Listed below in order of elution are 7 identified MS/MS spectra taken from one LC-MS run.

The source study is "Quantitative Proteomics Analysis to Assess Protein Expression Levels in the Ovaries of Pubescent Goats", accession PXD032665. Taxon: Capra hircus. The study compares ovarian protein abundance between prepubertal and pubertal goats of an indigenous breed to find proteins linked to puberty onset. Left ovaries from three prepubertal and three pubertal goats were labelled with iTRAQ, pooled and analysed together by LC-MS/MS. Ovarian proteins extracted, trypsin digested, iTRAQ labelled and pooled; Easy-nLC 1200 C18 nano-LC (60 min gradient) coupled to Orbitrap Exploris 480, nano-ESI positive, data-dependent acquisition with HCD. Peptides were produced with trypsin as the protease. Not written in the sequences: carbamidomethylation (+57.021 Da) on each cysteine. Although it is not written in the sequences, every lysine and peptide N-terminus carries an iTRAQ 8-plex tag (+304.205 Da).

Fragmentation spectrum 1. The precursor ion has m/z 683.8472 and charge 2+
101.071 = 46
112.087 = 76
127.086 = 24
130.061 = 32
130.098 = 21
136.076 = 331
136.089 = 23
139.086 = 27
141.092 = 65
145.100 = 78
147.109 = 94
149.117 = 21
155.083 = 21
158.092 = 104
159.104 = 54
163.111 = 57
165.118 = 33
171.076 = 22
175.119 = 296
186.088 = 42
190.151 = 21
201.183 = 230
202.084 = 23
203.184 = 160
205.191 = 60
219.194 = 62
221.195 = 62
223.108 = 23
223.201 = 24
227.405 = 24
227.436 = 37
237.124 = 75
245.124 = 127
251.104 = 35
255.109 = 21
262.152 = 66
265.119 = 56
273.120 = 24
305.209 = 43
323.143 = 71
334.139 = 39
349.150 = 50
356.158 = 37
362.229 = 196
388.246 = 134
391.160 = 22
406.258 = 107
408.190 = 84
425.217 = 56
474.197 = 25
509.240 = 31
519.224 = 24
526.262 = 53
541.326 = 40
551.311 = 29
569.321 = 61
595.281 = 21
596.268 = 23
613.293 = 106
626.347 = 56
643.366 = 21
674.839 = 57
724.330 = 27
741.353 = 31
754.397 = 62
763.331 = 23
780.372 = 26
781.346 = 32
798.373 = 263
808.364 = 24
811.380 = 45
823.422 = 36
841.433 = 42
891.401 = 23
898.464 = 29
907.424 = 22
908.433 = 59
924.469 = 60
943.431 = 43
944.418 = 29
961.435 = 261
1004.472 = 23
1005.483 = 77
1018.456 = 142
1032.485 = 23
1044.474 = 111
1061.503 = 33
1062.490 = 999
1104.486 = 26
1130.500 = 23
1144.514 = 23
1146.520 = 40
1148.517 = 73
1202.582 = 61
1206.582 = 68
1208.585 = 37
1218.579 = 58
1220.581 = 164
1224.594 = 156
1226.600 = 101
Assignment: TYGQSTYSR
Certainty: near certain, 99%
Modified residues: only the fixed ones
Molecular formula: C52[13C]7H91N16[15N]O20
Protein match: 26S proteasome regulatory subunit 7 (PSMC2, A0A8C2XU47)
Order not shown by the fragments: none
Peaks accounted for:
Q immonium 101.071
R-NH3 immonium 112.087
Y immonium 136.076
y1-NH3+ 158.092
y1+ 175.119
y2-NH3+ 245.124
int(GQS-H2O) 255.109
y2+ 262.152
int(GQS) 273.120
int(YGQ) 349.150
b1+ 406.258
y3-NH3+ 408.190
y3+ 425.217
y4-NH3+ 509.240
y4+ 526.262
a2+ 541.326
b2-H2O+ 551.311
b2+ 569.321
y5-H2O+ 595.281
y5-NH3+ 596.268
y5+ 613.293
b3+ 626.347
parent-H2O++ 674.839
y6-NH3+ 724.330
y6+ 741.353
b4+ 754.397
y7-H2O+ 780.372
y7-NH3+ 781.346
y7+ 798.373
b5-H2O+ 823.422
b5+ 841.433
b6-H2O+ 924.469
y8-H2O+ 943.431
y8-NH3+ 944.418
y8+ 961.435

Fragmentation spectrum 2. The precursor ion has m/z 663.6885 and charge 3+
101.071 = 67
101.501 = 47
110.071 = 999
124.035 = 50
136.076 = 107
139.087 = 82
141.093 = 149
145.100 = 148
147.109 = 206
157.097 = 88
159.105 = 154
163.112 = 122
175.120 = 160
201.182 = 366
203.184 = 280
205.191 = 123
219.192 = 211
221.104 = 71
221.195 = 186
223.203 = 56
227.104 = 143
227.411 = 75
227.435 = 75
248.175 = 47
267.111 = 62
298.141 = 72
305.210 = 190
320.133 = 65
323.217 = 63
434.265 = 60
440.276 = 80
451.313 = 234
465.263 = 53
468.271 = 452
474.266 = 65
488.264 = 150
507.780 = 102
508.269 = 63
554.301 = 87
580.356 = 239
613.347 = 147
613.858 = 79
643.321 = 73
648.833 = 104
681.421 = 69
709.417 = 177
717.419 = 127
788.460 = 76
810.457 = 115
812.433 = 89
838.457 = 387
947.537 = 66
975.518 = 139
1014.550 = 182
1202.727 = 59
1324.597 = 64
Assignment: YLQEHPEAHEK
Certainty: near certain, 99%
Modified residues: only the fixed ones
Molecular formula: C75[13C]14H137N23[15N]2O26
Order not shown by the fragments: L2-Q3, P6-E7
Peaks accounted for:
Q immonium 101.071
H immonium 110.071
Y immonium 136.076
int(PE) 227.104
int(PEA) 298.141
whole tag 305.210
a1+ 440.276
y1+ 451.313
b1+ 468.271
b5++ 488.264
y6++ 507.780
y2+ 580.356
a3+ 681.421
b3+ 709.417
y3+ 717.419
y4+ 788.460
b4+ 838.457
b5+ 975.518
y6+ 1014.550

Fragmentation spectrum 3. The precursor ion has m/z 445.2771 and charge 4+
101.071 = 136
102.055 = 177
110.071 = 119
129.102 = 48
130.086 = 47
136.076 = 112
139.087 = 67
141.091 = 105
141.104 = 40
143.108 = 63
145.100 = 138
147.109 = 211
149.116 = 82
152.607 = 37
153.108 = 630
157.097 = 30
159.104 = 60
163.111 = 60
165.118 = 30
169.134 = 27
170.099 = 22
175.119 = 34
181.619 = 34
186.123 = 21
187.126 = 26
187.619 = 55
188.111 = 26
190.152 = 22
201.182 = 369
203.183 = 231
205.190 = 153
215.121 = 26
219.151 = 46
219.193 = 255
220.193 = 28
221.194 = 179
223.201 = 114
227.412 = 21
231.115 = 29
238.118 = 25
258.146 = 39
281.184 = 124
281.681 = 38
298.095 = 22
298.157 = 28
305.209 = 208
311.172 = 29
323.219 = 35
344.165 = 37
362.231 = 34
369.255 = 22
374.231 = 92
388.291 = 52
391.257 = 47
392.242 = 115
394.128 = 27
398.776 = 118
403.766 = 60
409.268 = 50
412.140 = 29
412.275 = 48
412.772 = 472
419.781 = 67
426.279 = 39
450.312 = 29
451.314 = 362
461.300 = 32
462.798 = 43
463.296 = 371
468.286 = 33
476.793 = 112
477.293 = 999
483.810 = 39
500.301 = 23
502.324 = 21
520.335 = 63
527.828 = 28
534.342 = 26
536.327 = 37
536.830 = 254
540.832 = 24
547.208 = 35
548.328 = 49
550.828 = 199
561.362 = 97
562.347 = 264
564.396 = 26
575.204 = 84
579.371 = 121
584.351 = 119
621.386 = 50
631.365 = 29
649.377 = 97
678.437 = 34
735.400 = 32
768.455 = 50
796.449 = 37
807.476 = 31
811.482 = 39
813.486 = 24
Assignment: SKEFVQK
Certainty: near certain, 99%
Modified residues: only the fixed ones
Molecular formula: C60[13C]21H136N19[15N]3O21
Protein match: choline-phosphate cytidylyltransferase (PCYT1A, A0A452F7J3)
Order not shown by the fragments: none
Peaks accounted for:
Q immonium 101.071
E immonium 102.055
whole tag 305.209
b1+ 392.242
b2-H2O++ 403.766
b2++ 412.772
y1+ 451.314
b3-H2O++ 468.286
b3++ 477.293
b4++ 550.828
y2-H2O+ 561.362
y2-NH3+ 562.347
y2+ 579.371
y3+ 678.437

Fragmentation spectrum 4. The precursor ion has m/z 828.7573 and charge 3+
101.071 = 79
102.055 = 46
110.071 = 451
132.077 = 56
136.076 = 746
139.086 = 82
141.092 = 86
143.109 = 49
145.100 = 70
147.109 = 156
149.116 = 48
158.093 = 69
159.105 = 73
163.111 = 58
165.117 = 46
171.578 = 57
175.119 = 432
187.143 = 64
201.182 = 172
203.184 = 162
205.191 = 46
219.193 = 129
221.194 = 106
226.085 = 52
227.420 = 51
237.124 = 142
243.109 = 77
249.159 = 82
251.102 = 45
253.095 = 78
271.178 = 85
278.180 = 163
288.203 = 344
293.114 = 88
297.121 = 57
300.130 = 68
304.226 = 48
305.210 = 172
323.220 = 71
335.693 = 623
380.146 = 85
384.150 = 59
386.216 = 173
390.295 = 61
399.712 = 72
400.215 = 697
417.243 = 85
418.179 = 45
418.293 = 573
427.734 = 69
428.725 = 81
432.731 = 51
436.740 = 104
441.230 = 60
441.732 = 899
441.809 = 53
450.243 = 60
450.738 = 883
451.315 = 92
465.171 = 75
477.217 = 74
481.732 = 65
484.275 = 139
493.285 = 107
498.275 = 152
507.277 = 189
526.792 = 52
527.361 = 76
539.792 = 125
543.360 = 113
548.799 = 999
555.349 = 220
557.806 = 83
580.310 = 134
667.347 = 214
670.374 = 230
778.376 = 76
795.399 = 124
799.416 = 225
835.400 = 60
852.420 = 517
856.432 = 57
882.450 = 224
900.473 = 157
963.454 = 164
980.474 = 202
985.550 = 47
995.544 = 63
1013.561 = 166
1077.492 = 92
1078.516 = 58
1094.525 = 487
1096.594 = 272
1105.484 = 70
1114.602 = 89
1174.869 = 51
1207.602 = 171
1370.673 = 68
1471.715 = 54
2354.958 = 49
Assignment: LHDETLTYLNQGQSYEIR
Certainty: near certain, 99%
Modified residues: only the fixed ones
Molecular formula: C102[13C]7H170N29[15N]O36
Order not shown by the fragments: none
Peaks accounted for:
Q immonium 101.071
E immonium 102.055
H immonium 110.071
Y immonium 136.076
y1-NH3+ 158.093
y1+ 175.119
int(NQ) 243.109
int(SY) 251.102
y2-NH3+ 271.178
b2++ 278.180
y2+ 288.203
int(YE) 293.114
int(NQG) 300.130
whole tag 305.210
b3++ 335.693
int(SYE) 380.146
a1+ 390.295
b4++ 400.215
y3+ 417.243
b1+ 418.293
b5-H2O++ 441.732
b5++ 450.738
y8-H2O++ 481.732
b6-H2O++ 498.275
b6++ 507.277
a2+ 527.361
b7-H2O++ 548.799
b2+ 555.349
b7++ 557.806
y4+ 580.310
y5+ 667.347
b3+ 670.374
y6-NH3+ 778.376
y6+ 795.399
b4+ 799.416
y7-NH3+ 835.400
y7+ 852.420
b5-H2O+ 882.450
b5+ 900.473
y8-NH3+ 963.454
y8+ 980.474
b6-H2O+ 995.544
b6+ 1013.561
y9-NH3+ 1077.492
y9+ 1094.525
b7-H2O+ 1096.594
b7+ 1114.602
y10+ 1207.602
y11+ 1370.673
y12+ 1471.715

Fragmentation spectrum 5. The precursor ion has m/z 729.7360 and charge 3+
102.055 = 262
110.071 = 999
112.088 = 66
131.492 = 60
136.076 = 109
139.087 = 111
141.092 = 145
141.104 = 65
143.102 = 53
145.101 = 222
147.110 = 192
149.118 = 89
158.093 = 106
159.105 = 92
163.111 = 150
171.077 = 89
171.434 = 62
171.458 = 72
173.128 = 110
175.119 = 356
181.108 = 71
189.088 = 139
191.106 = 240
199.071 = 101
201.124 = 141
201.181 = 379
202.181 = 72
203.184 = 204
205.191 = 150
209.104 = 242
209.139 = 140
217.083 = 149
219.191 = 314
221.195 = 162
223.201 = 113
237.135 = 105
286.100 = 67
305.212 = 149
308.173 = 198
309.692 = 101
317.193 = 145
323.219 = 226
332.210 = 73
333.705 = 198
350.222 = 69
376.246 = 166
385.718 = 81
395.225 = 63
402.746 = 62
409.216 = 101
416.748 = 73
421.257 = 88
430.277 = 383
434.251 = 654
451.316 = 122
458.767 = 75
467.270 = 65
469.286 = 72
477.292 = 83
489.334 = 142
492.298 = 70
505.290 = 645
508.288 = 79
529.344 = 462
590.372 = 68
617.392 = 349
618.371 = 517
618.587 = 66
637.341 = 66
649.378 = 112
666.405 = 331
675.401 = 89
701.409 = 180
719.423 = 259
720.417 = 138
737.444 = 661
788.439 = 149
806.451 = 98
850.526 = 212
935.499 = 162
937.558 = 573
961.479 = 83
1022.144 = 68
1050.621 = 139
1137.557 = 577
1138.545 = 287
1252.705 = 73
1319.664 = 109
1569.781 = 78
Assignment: EALTSESDISIAHVLAAR
Certainty: near certain, 99%
Modified residues: only the fixed ones
Molecular formula: C87[13C]7H159N26[15N]O32
Order not shown by the fragments: S7-D8
Peaks accounted for:
E immonium 102.055
H immonium 110.071
R-NH3 immonium 112.088
y1-NH3+ 158.093
int(TS-H2O) 171.077
int(IS-CO) 173.128
y1+ 175.119
int(AH-CO) 181.108
int(TS) 189.088
int(SE-H2O) 199.071
int(IS) 201.124
int(AH) 209.104
int(HV-CO) 209.139
int(SE) 217.083
int(HV) 237.135
whole tag 305.212
int(AHV) 308.173
y3+ 317.193
y6++ 333.705
int(SIAH) 409.216
int(IAHV) 421.257
y4+ 430.277
b1+ 434.251
y9++ 469.286
a2+ 477.292
b2+ 505.290
y5+ 529.344
b3+ 618.371
y6-NH3+ 649.378
y6+ 666.405
b4-H2O+ 701.409
b4+ 719.423
y7-NH3+ 720.417
y7+ 737.444
b5-H2O+ 788.439
b5+ 806.451
y8+ 850.526
b6+ 935.499
y9+ 937.558
b8+ 1137.557
y12+ 1252.705
b10-H2O+ 1319.664

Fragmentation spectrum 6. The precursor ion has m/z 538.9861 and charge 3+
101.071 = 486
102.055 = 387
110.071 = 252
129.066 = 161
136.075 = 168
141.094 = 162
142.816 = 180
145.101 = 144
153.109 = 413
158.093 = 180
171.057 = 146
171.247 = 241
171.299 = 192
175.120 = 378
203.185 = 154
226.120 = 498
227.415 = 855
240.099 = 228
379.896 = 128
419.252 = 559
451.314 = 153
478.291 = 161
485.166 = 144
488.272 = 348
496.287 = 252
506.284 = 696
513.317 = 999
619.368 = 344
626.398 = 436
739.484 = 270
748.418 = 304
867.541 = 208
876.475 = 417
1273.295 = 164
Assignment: NSLEQILPQLR
Certainty: near certain, 99%
Modified residues: only the fixed ones
Molecular formula: C64[13C]7H123N20[15N]O21
Protein match: Interferon induced protein with tetratricopeptide repeats 3 (IFIT3, A0A452EKP4)
Order not shown by the fragments: P8-L10
Peaks accounted for:
Q immonium 101.071
E immonium 102.055
y1-NH3+ 158.093
y1+ 175.120
int(PQ) 226.120
b1+ 419.252
a2+ 478.291
b2-H2O+ 488.272
y4-NH3+ 496.287
b2+ 506.284
y4+ 513.317
b3+ 619.368
y5+ 626.398
y6+ 739.484
b4+ 748.418
y7+ 867.541
b5+ 876.475

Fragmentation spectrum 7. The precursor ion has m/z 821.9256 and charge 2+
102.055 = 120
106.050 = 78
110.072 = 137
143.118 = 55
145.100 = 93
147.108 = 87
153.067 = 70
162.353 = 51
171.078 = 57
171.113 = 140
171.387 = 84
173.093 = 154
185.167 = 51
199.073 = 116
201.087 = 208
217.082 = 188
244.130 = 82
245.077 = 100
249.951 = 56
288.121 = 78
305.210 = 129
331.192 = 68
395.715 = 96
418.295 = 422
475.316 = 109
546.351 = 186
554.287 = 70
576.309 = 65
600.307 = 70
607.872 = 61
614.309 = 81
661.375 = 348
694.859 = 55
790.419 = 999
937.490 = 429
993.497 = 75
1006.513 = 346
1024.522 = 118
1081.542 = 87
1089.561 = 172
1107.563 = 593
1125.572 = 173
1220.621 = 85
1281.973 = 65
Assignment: IGADEFSTLVAES
Certainty: near certain, 99%
Modified residues: only the fixed ones
Molecular formula: C65[13C]7H115N16[15N]O26
Protein match: Parvalbumin (PVALB, A0A452G043)
Order not shown by the fragments: L9-E12
Peaks accounted for:
E immonium 102.055
y1+ 106.050
int(VA-CO) 143.118
int(VA) 171.113
int(AE-CO) 173.093
int(AE) 201.087
y2-H2O+ 217.082
int(DE) 245.077
y3-H2O+ 288.121
whole tag 305.210
b1+ 418.295
b2+ 475.316
b3+ 546.351
b4+ 661.375
b5+ 790.419
b6+ 937.490
b7-H2O+ 1006.513
b7+ 1024.522
b8-H2O+ 1107.563
b8+ 1125.572